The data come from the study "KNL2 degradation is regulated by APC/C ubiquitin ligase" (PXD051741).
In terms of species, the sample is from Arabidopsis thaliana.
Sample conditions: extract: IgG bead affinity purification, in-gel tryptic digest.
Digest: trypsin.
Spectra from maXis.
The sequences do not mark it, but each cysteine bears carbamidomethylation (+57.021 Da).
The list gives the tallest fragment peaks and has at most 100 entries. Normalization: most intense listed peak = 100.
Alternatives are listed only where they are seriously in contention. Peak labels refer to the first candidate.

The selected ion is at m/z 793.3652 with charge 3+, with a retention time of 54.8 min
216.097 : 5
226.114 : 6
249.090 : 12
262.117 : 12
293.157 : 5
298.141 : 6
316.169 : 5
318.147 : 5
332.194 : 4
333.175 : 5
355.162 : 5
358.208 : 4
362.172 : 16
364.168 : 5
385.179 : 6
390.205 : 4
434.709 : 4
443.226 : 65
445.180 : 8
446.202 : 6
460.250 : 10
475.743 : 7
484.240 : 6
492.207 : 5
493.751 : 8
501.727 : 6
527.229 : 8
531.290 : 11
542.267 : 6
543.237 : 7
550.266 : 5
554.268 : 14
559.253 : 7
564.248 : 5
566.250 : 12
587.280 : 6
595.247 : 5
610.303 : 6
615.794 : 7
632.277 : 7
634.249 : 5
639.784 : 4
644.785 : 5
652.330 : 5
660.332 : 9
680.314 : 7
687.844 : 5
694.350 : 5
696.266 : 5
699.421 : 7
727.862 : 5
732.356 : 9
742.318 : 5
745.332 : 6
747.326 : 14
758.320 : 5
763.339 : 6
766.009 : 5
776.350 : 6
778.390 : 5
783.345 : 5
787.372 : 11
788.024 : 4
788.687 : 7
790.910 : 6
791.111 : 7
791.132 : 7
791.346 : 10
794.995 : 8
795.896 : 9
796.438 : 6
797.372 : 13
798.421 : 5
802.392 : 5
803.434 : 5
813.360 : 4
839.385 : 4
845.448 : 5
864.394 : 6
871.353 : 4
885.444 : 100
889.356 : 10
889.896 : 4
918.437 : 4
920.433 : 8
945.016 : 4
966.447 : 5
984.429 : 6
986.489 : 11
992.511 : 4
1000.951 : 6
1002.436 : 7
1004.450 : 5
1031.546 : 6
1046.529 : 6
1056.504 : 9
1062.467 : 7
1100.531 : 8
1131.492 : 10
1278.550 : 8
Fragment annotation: 332.194 = y3, 460.250 = y4, 531.290 = y5, 660.332 = y6, 885.444 = y8, 443.226 = y8++, 986.489 = y9, 493.751 = y9++, 1100.531 = y10, 249.090 = b2, 362.172 = b3, 889.356 = b7, 1002.436 = b8, 1131.492 = b9, 1278.550 = b10, 434.709 = y8-NH3++, 542.267 = y10-NH3++, 615.794 = y11-NH3++, 680.314 = y12-NH3++, 889.896 = y15-H2O++, 1056.504 = y18-H2O++, 564.248 = b5-H2O, 871.353 = b7-H2O, 984.429 = b8-H2O, 787.372 = p-H2O+++, 216.097 = internal NT, 262.117 = internal FN, 355.162 = internal PQE, 390.205 = internal FIE, 492.207 = internal EFNT
Assignment: M[Oxidation]TLGYCFIEFNTPQEAQNAK [firm, 99%]
PTMs: oxidation on M1
Elemental formula: C104H156N26O34S2
Calculated mass: 2377.0719 Da
Error: +0.8 ppm
Intensity explained: 47%
Backbone bonds with an ion: 12 of 19
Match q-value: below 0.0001
Measured neutral mass: 2377.074 Da